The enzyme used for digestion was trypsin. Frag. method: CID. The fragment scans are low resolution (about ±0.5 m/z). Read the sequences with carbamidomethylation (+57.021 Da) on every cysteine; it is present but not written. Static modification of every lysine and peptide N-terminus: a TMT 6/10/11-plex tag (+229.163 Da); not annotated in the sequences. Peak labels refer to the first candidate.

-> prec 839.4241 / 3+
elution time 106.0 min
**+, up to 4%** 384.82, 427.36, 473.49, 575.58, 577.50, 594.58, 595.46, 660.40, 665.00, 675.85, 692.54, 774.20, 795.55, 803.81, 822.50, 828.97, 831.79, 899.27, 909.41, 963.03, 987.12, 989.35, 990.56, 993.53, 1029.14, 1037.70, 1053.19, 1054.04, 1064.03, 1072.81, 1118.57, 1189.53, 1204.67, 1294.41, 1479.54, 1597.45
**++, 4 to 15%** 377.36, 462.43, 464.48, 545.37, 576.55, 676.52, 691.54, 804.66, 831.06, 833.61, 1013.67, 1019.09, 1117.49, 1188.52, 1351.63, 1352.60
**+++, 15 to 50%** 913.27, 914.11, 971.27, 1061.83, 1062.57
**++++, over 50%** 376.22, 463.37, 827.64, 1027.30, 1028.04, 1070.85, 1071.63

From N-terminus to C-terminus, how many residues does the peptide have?
Peptide length = 18 residues.

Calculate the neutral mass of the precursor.
Take the m/z, subtract 1.00728, multiply what remains by 3, and you get 2515.250 Da.

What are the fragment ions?
y(1) (376.22); y(2) (463.37); y(3) (576.55); y(4) (691.54); y(6) (909.41); b(3) (545.37); b(7) (989.35); b(8) (1117.49); b(9) (1188.52); b(10) (1351.63); b(10)(2+) (676.52); b(12)(2+) (804.66); b(14)(2+) (913.27); b(15)(2+) (971.27); b(17)(2+) (1070.85); b(12)-H2O(2+) (795.55); b(13)-H2O(2+) (831.06); b(17)-H2O(2+) (1061.83); b(16)(2+) or y(16)-H2O(2+) (1027.30); y(1)+i (377.36); y(2)+i (464.48); y(3)+i (577.50); y(4)+i (692.54); b(8)+i (1118.57); b(9)+i (1189.53); b(10)+i (1352.60)

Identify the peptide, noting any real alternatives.
1) DTVDNSQQAYQQAFDISK - 0.99

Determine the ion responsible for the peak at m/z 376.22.
m/z 376.22 is identified as y(1), representing the last residue (K), charge 1+.

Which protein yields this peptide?
Tyrosine 3-monooxygenase/tryptophan 5-monooxygenase activation protein beta (YWHAB, A0A671XKB9), residues 140 to 157.

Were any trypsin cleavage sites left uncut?
No.

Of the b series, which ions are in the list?
b3, b7, b8, b9, b10, b12, b14, b15 and b17.